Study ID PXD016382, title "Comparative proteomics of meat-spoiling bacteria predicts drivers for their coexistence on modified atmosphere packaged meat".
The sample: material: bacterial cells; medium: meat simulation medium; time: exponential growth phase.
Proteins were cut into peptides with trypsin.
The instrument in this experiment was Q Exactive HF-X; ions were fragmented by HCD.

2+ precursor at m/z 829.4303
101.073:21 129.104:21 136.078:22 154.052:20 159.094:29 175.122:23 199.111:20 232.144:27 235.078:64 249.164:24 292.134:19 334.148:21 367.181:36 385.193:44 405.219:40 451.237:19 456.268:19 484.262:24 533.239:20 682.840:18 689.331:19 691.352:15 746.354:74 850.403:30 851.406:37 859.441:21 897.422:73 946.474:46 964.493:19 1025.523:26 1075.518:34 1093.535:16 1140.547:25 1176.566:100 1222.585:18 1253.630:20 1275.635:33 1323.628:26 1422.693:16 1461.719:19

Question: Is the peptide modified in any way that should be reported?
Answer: The answer is no.

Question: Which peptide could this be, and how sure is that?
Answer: LYQLDKPSFDFER
How sure: 0.99

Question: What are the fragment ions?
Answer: 101.073 is Imm-Q | 136.078 is Imm-Y | 175.122 is y_1 | 249.164 is a_2 | 405.219 is b_3 | 451.237 is y_3 | 682.840 is y_11-NH3++ | 691.352 is y_11++ | 897.422 is y_7 | 1025.523 is y_8 | 1140.547 is y_9 | 1253.630 is y_10

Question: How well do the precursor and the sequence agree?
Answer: The computed m/z is 829.4147; the error is therefore +18.9 ppm.

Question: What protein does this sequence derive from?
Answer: ABC membrane transporter (ATP-binding protein) required for cytochrome bb' function (cydD, A0A2X0SF69, Brochothrix thermosphacta), residues 572 to 584 (not unique: other genes encoding it, 1).